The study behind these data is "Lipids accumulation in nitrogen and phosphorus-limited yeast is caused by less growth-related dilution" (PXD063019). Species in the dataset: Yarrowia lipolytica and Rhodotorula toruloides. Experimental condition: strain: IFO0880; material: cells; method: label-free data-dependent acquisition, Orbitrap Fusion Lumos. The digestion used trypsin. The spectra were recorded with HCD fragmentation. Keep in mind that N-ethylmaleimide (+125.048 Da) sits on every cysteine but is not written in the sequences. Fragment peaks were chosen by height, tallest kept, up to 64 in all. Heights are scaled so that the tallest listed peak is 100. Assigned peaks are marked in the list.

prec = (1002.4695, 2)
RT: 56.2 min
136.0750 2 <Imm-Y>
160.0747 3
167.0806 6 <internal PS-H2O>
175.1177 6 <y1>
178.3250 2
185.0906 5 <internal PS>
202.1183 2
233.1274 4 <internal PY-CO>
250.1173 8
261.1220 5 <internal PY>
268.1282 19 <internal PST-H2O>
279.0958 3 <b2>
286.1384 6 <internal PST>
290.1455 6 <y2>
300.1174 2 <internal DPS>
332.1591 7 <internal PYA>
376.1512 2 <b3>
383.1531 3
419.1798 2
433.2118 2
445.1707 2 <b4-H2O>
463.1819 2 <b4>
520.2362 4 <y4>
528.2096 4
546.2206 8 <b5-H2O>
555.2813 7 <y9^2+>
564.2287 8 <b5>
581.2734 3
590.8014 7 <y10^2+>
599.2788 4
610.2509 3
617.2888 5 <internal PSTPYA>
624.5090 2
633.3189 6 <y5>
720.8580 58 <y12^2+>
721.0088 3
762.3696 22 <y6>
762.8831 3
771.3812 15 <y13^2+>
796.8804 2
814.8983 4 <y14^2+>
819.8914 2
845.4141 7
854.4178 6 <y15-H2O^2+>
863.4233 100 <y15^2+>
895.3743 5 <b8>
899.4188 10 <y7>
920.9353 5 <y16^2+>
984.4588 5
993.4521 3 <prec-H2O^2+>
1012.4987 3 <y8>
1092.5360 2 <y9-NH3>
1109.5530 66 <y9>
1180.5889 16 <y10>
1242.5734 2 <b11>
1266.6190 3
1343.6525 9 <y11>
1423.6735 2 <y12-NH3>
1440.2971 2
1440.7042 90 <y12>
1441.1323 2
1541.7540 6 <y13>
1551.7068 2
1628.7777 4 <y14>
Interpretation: YDPSTPYAPIHEITEDR (99%)
Elemental formula: C89H130N22O31 | Share of listed intensity explained: 89% | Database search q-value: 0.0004